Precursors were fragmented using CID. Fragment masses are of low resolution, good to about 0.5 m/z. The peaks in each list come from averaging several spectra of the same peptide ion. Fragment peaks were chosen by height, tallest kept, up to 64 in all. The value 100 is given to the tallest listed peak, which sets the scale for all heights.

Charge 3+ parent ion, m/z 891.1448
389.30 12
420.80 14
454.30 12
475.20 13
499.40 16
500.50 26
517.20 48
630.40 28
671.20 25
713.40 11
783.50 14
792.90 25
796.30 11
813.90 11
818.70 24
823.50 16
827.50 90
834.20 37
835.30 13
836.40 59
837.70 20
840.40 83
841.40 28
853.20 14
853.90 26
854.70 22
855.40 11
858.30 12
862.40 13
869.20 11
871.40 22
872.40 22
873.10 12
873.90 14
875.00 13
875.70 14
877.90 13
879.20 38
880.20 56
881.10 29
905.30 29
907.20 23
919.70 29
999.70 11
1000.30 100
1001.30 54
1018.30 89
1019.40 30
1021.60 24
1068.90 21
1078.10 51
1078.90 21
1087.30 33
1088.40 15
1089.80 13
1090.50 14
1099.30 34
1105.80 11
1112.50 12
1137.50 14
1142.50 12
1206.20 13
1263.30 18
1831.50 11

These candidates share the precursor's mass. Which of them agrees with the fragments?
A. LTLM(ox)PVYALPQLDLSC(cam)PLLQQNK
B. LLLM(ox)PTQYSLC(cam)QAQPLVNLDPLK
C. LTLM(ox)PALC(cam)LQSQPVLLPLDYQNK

Answer: A
b and y ions matched to peaks: 17 for A, 1 for B and 4 for C.

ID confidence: very high, 99%
Explained peaks: 389.30 = y3, 420.80 = y7²⁺, 475.20 = b4, 517.20 = y4, 630.40 = y5, 671.20 = b6, 792.90 = b14²⁺, 827.50 = y14²⁺, 834.20 = b7, 835.30 = b7 13C, 836.40 = b15²⁺, 840.40 = y7, 841.40 = y7 13C, 905.30 = b8, 919.70 = y16²⁺, 1000.30 = y8, 1001.30 = y8 13C, 1018.30 = b9, 1019.40 = b9 13C, 1021.60 = b18²⁺, 1068.90 = b19-H2O²⁺, 1078.10 = b19²⁺, 1087.30 = y9, 1088.40 = y9 13C, 1099.30 = y19²⁺, 1142.50 = b20²⁺, 1206.20 = b21²⁺, 1263.30 = b22²⁺